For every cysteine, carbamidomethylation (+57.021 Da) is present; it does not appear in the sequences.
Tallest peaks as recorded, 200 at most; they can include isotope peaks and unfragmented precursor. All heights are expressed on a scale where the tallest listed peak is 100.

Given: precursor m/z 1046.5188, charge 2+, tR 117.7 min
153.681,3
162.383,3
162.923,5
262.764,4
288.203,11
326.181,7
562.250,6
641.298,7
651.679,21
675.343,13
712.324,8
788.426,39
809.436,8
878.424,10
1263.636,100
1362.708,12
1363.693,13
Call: GTGGVDTAAVGGVFDISNADRL (prob. 60%)
Neutral mass: 2091.023 Da
Annotated peaks: 288.203 is y2, 675.343 is y6, 712.324 is b9-H2O, 788.426 is y7, 1263.636 is y12, 1362.708 is y13

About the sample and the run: Sample details: organism: Carassius carassius. The protease used was trypsin. Measurements were performed with Q Exactive as the instrument.